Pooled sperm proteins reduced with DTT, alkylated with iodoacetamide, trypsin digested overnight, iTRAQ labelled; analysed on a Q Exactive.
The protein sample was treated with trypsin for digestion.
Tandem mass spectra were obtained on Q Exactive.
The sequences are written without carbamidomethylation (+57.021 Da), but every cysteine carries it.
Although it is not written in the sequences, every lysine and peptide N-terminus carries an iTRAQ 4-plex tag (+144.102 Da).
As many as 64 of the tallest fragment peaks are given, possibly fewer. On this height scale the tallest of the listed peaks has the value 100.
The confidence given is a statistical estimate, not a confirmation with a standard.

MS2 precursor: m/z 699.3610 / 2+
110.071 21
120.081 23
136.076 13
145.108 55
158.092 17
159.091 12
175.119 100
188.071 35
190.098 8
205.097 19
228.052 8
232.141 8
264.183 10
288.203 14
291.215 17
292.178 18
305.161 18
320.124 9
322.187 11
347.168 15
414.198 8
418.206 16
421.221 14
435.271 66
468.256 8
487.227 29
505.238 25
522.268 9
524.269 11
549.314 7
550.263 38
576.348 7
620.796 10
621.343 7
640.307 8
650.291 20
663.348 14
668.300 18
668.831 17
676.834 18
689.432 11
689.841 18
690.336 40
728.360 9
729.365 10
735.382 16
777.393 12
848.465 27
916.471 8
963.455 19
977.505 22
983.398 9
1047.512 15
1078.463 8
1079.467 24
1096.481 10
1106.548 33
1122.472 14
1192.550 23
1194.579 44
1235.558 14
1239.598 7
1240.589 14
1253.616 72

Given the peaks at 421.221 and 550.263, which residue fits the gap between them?
The difference is 129.042, which corresponds to glutamate (E), residue mass 129.043.

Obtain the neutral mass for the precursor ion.
The neutral mass is 1396.707 Da, from (m/z − 1.00728) × 2.

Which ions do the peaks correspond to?
175.119 y_1 +R
322.187 y_2 +F
435.271 y_3 +L
735.382 y_6 +NAD
848.465 y_7 +L
977.505 y_8 +E
1106.548 y_9 +E
292.178 b_1 +F
421.221 b_2 +E
550.263 b_3 +E
663.348 b_4 +L
777.393 b_5 +N
963.455 b_7 +AD
158.092 y_1-NH3
305.161 y_2-NH3
264.183 a_1
522.268 a_3
414.198 int. LNAD
120.081 F immonium
145.108 cleaved tag

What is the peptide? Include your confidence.
FEELNADLFR (prob. 99%)

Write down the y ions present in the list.
y1, y2, y3, y6, y7, y8 and y9.